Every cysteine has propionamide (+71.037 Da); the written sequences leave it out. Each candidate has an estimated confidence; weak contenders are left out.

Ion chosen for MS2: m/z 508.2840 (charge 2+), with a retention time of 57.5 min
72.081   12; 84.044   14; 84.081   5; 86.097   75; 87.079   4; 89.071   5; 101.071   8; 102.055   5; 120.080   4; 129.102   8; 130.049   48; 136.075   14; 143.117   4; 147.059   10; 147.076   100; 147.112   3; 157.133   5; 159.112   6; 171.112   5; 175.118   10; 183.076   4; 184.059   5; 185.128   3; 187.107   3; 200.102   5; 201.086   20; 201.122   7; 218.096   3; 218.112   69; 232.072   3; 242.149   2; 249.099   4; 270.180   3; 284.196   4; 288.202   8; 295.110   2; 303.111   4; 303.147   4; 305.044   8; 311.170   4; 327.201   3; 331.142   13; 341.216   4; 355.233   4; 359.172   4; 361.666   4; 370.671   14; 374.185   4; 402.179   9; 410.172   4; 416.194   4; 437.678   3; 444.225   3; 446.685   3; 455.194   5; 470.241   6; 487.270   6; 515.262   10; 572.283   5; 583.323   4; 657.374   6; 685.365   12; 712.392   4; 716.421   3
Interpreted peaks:
* 147.076 = y1 +Q
* 218.112 = y2 +A
* 185.128 = b2 +LA
* 359.172 = b3 +C
* 416.194 = b4 +G
* 515.262 = b5 +V
* 685.365 = b7 +IG
* 130.049 = y1-17
* 200.102 = y2-18
* 201.086 = y2-17
* 157.133 = a2
* 487.270 = a5
* 657.374 = a7
* 143.117 = internal-IG-28
* 171.112 = internal-IG
* 232.072 = internal-CG
* 242.149 = internal-GIA
* 270.180 = internal-GVI
* 284.196 = internal-IGI
* 303.111 = internal-ACG
* 327.201 = internal-GVIG
* 331.142 = internal-CGV
* 355.233 = internal-IGIA
* 402.179 = internal-ACGV
* 444.225 = internal-CGVI
* 72.081 = immonium V
* 84.044 = immonium Q-17
* 86.097 = immonium L/I
* 101.071 = immonium Q
First choice: LACGVIGIAQ (0.99)
Modified residues: only the fixed ones
Calculated monoisotopic mass: 1014.5532 Da
Matched intensity: 71%
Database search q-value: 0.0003
From protein: Superoxide dismutase [Cu-Zn] (SOD1, P00441)
Position in protein: 145-154
Protein's organism: Homo sapiens
Neutral mass: 1014.553 Da
Residues whose order the peaks leave open: L1-A2, I6-G7

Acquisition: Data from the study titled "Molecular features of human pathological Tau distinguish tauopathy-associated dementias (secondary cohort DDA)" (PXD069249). Organism(s): Homo sapiens. Conditions of this sample: material: brain tissue, Brodmann area 39; extract: sarkosyl-insoluble fraction; clinical group: Pick's disease. The digest was prepared with trypsin. MS instrument: Q Exactive HF | fragmentation: HCD.